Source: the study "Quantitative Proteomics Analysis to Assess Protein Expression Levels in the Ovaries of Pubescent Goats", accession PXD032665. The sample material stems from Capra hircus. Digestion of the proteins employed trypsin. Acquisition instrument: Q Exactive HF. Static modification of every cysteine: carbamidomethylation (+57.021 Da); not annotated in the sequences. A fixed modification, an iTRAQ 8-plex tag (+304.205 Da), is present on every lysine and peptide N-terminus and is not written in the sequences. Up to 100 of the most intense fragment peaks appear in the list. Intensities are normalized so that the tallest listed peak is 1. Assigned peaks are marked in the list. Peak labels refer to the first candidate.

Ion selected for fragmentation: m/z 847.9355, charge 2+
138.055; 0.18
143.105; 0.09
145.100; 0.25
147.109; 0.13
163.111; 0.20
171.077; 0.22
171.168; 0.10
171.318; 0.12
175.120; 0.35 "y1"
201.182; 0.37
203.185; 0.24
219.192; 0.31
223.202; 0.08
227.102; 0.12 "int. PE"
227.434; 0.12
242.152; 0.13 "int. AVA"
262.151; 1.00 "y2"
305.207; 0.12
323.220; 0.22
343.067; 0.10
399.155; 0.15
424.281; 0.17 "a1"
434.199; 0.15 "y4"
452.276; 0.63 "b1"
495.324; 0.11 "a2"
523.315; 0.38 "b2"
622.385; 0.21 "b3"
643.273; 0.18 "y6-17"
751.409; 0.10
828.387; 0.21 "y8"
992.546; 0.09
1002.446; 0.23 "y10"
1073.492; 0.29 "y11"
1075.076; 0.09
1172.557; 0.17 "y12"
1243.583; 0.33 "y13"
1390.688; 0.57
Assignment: FAVASSPAPEGDSR
Estimated confidence: very strong, 99%
Elemental formula: C66[13C]7H115N20[15N]O25
Explained intensity: 55%
Bond coverage: 8 of 13
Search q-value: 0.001
Organism: Capra hircus
Precursor neutral mass: 1693.856 Da
Residues the ladder does not order: P7-E10, G11-D12